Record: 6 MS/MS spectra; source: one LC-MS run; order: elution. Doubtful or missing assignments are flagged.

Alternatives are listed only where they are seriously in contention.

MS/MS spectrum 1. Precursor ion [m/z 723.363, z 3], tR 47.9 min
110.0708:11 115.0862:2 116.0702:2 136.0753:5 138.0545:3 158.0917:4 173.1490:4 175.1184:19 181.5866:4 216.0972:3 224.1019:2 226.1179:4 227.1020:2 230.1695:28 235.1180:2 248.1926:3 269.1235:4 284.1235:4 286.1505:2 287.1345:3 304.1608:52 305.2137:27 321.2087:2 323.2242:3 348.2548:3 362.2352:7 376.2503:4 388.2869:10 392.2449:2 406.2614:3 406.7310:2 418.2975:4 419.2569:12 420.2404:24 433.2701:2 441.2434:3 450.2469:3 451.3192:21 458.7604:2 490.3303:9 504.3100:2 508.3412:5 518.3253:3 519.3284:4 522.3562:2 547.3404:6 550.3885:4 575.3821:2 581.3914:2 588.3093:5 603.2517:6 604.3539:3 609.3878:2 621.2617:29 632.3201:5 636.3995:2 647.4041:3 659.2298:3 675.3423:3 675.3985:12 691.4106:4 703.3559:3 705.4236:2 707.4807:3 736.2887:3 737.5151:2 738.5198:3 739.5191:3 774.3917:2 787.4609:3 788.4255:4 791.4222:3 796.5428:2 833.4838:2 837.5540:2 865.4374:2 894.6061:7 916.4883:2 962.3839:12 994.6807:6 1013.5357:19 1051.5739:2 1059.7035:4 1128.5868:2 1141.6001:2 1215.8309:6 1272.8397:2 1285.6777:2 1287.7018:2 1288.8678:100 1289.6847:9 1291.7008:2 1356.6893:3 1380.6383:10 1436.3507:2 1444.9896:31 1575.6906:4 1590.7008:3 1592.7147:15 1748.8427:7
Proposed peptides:
1. [TMTpro]-DPDAAK[TMTpro]PEDW[Oxidation]DER [0.75]
Annotation:
m/z 158.0917: y1-NH3
m/z 175.1184: y1
m/z 284.1235: internal PDA
m/z 286.1505: y2-H2O
m/z 287.1345: y2-NH3
m/z 304.1608: y2
m/z 305.2137: tag ion
m/z 392.2449: a1
m/z 420.2404: b1
m/z 575.3821: internal AAK[TMTpro]
m/z 603.2517: y4-H2O
m/z 621.2617: y4
m/z 632.3201: b3
m/z 659.2298: internal PEDW[Oxidation]D
m/z 703.3559: b4
m/z 736.2887: y5
m/z 774.3917: b5
m/z 787.4609: internal PDAAK[TMTpro]
m/z 962.3839: y7
m/z 1748.8427: y12

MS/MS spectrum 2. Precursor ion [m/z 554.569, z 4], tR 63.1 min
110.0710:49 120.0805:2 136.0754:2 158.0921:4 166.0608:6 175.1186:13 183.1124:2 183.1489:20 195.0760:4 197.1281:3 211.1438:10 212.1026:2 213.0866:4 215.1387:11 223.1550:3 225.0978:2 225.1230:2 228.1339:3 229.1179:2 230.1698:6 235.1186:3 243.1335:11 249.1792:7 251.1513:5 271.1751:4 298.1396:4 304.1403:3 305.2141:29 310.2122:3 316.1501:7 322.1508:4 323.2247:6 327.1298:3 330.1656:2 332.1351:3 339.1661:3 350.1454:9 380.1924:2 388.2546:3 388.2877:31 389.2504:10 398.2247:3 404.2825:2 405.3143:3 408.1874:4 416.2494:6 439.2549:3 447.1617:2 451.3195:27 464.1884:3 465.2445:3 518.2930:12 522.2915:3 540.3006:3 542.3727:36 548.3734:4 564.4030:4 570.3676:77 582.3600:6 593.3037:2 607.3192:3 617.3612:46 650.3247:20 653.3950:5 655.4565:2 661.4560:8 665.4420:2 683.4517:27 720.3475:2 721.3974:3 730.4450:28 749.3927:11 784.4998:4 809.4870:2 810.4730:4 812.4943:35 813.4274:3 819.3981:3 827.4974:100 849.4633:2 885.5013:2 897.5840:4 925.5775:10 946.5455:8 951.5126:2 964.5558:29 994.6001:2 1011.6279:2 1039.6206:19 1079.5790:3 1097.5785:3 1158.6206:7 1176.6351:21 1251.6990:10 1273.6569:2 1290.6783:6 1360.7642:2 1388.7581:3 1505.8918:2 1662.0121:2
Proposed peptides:
1. K[TMTpro]HLEINPDHPIVETLR [0.80]
2. [TMTpro]-KHLEINPDHPIVETLR [0.20]
Organism: Mus musculus
Annotation under the best match:
m/z 110.0710: imm H
m/z 158.0921: y1-NH3
m/z 175.1186: y1
m/z 183.1489: internal PI-CO
m/z 197.1281: internal TL-H2O
m/z 211.1438: internal PI
m/z 212.1026: internal NP
m/z 213.0866: internal PD
m/z 215.1387: internal TL
m/z 223.1550: internal HL-CO
m/z 225.1230: internal LE-H2O
m/z 228.1339: internal IN
m/z 229.1179: internal VE
m/z 235.1186: internal HP
m/z 243.1335: internal LE
m/z 251.1513: internal HL
m/z 271.1751: y2-NH3
m/z 305.2141: tag ion
m/z 310.2122: internal PIV
m/z 327.1298: internal NPD
m/z 330.1656: internal VET
m/z 350.1454: internal PDH
m/z 380.1924: internal HLE
m/z 389.2504: y3
m/z 405.3143: a1
m/z 439.2549: internal PIVE
m/z 464.1884: internal NPDH
m/z 518.2930: y4
m/z 540.3006: y9²⁺
m/z 542.3727: a2
m/z 570.3676: b2
m/z 617.3612: y5
m/z 655.4565: a3
m/z 665.4420: b3-H2O
m/z 683.4517: b3
m/z 730.4450: y6
m/z 784.4998: a4
m/z 809.4870: y7-H2O
m/z 810.4730: y7-NH3
m/z 812.4943: b4
m/z 827.4974: y7
m/z 897.5840: a5
m/z 925.5775: b5
m/z 946.5455: y8-H2O
m/z 964.5558: y8
m/z 1011.6279: a6
m/z 1039.6206: b6
m/z 1079.5790: y9
m/z 1158.6206: y10-H2O
m/z 1176.6351: y10
m/z 1251.6990: b8
m/z 1273.6569: y11-NH3
m/z 1290.6783: y11
m/z 1360.7642: a9
m/z 1388.7581: b9

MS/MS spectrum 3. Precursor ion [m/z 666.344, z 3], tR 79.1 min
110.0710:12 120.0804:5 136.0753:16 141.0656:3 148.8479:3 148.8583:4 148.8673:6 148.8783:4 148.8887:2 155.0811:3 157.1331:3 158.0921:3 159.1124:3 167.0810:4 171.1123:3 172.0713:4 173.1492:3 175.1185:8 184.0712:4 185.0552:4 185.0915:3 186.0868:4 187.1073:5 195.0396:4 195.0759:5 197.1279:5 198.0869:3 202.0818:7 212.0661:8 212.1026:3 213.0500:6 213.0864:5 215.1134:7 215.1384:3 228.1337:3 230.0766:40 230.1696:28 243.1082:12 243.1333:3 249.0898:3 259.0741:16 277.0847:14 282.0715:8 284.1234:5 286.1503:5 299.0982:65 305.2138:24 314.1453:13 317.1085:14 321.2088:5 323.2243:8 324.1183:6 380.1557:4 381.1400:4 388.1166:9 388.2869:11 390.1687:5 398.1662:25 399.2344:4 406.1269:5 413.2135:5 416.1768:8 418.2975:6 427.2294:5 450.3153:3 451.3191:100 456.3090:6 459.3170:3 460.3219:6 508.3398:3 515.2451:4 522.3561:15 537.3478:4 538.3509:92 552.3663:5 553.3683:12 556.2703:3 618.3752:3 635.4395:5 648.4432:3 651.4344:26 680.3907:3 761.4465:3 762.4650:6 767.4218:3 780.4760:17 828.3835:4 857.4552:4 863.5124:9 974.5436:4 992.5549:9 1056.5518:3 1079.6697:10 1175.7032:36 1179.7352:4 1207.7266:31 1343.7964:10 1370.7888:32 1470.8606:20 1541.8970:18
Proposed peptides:
1. NDSVVAGGGAIEM[Oxidation]ELSK[TMTpro] [0.99]
Monoisotopic mass: 1996.0108 Da; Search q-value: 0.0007; Organism: Mus musculus
Annotation:
m/z 159.1124: internal SV-CO
m/z 171.1123: internal VA
m/z 172.0713: internal GGG
m/z 186.0868: internal AGG
m/z 187.1073: internal SV
m/z 202.0818: a2
m/z 212.0661: b2-H2O
m/z 213.0500: b2-NH3
m/z 215.1384: internal IE-CO
m/z 228.1337: internal VAG
m/z 230.0766: b2
m/z 243.1082: internal AGGG
m/z 243.1333: internal IE
m/z 249.0898: internal EM[Oxidation]-CO
m/z 259.0741: internal EM[Oxidation]-H2O
m/z 277.0847: internal EM[Oxidation]
m/z 299.0982: b3-H2O
m/z 305.2138: tag ion
m/z 317.1085: b3
m/z 388.1166: internal EM[Oxidation]E-H2O
m/z 390.1687: internal IEM[Oxidation]
m/z 398.1662: b4-H2O
m/z 406.1269: internal EM[Oxidation]E
m/z 416.1768: b4
m/z 451.3191: y1
m/z 515.2451: b5
m/z 538.3509: y2
m/z 651.4344: y3
m/z 762.4650: y4-H2O
m/z 780.4760: y4
m/z 828.3835: b10
m/z 863.5124: y5-CH4SO
m/z 992.5549: y6-CH4SO
m/z 1056.5518: y6

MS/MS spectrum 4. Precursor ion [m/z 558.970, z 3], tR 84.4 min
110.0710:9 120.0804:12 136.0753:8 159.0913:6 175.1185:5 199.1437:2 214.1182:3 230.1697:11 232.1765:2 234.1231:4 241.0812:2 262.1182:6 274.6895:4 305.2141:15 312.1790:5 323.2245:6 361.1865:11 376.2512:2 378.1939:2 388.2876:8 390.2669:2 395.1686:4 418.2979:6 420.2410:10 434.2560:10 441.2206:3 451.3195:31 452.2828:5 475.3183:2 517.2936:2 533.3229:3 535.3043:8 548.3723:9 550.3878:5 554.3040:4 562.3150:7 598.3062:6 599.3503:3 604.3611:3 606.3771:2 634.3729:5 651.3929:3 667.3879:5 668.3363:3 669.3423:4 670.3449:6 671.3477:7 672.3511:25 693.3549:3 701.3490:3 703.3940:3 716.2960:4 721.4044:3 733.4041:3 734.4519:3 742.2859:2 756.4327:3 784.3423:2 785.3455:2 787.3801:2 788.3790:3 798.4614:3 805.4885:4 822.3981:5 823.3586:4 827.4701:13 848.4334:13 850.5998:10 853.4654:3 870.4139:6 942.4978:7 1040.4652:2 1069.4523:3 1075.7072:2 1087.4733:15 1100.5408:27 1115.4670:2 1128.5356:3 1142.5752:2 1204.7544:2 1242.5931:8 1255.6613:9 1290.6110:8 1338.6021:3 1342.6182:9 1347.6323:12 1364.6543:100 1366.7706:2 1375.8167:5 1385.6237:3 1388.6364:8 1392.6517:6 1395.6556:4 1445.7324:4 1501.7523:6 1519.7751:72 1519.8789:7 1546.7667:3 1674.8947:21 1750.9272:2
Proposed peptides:
1. [TMTpro]-DLAEDAPWK[TMTpro] with a sodium ion in place of a proton (+21.982 Da) (unlocalised) [0.40]
Annotation:
m/z 159.0913: imm W
m/z 305.2141: tag ion
m/z 420.2410: b1
m/z 451.3195: y1
m/z 533.3229: b2
m/z 604.3611: b3
m/z 733.4041: b4
m/z 734.4519: y3
m/z 805.4885: y4
m/z 870.4139: b5
m/z 942.4978: y5
m/z 1142.5752: y7
m/z 1255.6613: y8
m/z 1674.8947: p

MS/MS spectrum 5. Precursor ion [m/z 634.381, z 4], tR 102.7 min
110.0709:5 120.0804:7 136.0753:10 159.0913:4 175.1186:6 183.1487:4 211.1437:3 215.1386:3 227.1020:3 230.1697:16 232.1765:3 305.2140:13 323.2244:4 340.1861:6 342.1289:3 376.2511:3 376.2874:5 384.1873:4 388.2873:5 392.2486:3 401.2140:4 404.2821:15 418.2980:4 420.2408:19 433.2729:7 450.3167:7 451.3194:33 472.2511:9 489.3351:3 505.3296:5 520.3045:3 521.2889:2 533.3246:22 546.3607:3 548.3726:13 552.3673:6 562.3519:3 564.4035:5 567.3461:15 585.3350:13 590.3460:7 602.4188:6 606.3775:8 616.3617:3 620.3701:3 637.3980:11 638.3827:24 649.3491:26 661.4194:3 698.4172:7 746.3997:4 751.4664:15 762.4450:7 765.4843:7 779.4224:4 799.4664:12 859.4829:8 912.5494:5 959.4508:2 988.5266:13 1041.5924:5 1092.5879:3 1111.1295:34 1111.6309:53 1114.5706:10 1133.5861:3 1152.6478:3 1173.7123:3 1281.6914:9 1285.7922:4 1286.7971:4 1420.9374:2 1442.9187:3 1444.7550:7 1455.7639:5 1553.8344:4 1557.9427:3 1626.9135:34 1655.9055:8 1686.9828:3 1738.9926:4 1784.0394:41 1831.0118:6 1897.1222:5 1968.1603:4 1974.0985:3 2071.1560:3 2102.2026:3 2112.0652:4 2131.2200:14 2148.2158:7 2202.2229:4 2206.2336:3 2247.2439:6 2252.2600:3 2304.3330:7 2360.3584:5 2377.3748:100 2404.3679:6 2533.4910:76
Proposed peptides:
1. [TMTpro]-VYALPEDLVEVK[TMTpro]PK[TMTpro] + a sodium ion in place of a proton (+21.982 Da) (site open) [0.90]
Organism: Mus musculus
Annotation:
m/z 136.0753: imm Y
m/z 305.2140: tag ion
m/z 340.1861: internal LPE
m/z 342.1289: internal PED
m/z 376.2874: a1
m/z 404.2821: b1
m/z 451.3194: y1
m/z 548.3726: y2
m/z 567.3461: b2
m/z 620.3701: b3-H2O
m/z 638.3827: b3
m/z 751.4664: b4
m/z 1092.5879: b7
m/z 1442.9187: y7
m/z 1455.7639: b10
m/z 1557.9427: y8
m/z 1686.9828: y9
m/z 1784.0394: y10
m/z 1897.1222: y11
m/z 1968.1603: y12
m/z 2131.2200: y13

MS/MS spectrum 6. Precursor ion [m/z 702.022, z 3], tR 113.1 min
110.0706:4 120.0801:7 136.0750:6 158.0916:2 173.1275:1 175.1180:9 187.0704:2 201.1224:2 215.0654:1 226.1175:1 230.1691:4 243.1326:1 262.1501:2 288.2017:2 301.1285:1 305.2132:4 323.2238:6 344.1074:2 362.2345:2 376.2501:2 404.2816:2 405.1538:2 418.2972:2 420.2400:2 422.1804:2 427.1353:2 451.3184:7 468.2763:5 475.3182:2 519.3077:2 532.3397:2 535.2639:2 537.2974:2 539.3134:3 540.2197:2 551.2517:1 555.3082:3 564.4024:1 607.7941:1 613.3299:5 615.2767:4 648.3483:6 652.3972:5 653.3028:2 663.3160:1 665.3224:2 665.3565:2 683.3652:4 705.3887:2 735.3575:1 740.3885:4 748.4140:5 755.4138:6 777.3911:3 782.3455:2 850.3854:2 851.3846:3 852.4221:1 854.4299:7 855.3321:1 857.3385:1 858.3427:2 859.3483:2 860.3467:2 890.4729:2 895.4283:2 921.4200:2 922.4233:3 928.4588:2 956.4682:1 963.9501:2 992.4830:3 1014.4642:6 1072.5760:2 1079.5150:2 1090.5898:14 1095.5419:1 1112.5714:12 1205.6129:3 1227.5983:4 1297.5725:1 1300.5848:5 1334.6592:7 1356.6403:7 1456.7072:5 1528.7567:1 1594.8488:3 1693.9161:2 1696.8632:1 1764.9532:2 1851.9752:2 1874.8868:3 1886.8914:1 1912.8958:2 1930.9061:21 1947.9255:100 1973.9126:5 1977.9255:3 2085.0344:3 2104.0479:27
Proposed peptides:
1. [TMTpro]-GLGTDEDSLIEIIC[Carbamidomethyl]SR and a sodium ion in place of a proton (+21.982 Da), position not fixed by the fragments [0.90]
Organism: Mus musculus
Annotation:
m/z 158.0916: y1-NH3
m/z 175.1180: y1
m/z 262.1501: y2
m/z 305.2132: tag ion
m/z 362.2345: b1
m/z 405.1538: y3-NH3
m/z 422.1804: y3
m/z 475.3182: b2
m/z 532.3397: b3
m/z 535.2639: y4
m/z 648.3483: y5
m/z 748.4140: b5
m/z 777.3911: y6
m/z 890.4729: y7
m/z 1014.4642: b7
m/z 1072.5760: y9-H2O
m/z 1090.5898: y9
m/z 1227.5983: y10
m/z 1356.6403: y11
m/z 1456.7072: b11
m/z 2104.0479: p

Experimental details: The sample was prepared from Mus musculus. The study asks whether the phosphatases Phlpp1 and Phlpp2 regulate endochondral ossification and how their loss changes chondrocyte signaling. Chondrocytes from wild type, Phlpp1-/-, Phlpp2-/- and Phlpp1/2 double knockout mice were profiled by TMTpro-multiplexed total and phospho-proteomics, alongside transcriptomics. The sample: material: chondrocytes; extract: total protein (unenriched); fraction: 10. Digestion of the proteins employed trypsin. Measured on Orbitrap Fusion Lumos.